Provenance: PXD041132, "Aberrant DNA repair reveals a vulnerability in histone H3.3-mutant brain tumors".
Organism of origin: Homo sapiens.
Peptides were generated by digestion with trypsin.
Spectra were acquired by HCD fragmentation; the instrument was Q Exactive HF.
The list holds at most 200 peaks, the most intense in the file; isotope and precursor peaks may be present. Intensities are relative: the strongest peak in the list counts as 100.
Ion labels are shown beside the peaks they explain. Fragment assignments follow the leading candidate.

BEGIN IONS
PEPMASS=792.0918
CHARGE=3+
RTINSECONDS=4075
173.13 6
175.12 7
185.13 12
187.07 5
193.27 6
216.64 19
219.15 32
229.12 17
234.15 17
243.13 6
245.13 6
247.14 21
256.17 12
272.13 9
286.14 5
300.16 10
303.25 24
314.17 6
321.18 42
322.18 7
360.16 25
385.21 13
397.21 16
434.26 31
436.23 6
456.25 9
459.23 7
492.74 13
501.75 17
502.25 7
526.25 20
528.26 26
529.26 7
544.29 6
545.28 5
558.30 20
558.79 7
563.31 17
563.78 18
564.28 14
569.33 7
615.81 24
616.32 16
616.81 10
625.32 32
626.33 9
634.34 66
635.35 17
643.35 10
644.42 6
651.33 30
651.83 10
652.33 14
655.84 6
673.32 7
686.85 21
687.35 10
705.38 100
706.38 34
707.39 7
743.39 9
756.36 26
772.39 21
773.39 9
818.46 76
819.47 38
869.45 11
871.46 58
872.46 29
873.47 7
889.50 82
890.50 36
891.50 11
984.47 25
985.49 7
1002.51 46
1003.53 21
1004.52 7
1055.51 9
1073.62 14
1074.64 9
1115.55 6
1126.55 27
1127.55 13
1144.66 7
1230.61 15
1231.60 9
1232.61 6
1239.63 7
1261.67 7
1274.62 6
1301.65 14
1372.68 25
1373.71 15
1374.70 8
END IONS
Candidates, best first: no confident match
Measured neutral mass: 2373.254 Da